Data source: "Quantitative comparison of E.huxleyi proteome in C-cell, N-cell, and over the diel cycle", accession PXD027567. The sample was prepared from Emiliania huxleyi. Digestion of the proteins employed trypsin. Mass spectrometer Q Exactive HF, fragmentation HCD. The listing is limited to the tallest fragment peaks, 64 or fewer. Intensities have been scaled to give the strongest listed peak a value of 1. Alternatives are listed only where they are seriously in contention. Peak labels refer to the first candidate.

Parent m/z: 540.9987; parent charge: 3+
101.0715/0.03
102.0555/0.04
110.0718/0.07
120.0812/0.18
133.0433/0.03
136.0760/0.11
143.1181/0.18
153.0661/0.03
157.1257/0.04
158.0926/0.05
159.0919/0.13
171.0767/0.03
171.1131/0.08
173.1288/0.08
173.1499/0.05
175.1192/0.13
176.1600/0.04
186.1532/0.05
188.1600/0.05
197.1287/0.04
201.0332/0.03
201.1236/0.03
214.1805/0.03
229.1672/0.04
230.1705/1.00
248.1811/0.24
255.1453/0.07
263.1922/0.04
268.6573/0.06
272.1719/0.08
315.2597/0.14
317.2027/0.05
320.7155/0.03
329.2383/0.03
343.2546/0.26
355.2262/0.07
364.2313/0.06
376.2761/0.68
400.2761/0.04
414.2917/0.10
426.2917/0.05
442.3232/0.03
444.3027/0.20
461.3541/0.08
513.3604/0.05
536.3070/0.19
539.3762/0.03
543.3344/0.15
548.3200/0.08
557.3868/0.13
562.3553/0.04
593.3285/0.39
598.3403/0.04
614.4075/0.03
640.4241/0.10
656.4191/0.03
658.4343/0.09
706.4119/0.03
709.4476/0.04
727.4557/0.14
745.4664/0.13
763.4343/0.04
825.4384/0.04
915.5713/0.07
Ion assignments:
y1 376.2761
y2 536.3070
y2++ 268.6573
y3 593.3285
y4 706.4119
y5 763.4343
b1 343.2546
b2 444.3027
b3 557.3868
b4 658.4343
b5 745.4664
b7 915.5713
b2-H2O 426.2917
b3-H2O 539.3762
b4-H2O 640.4241
b5-H2O 727.4557
a1 315.2597
internal-IG-CO 143.1181
internal-IG 171.1131
internal-SI-CO 173.1288
internal-SI 201.1236
imm C(cam) 133.0433
tag ion 230.1705
Suggested sequence: [TMT6plex]-ITLTSIGLGC[Carbamidomethyl]K[TMT6plex] - high
Calculated mass: 1619.9686 Da
Precursor error: +3.5 ppm
Cleavages seen: 10 of 10
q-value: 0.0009
Stretches of unproven order: none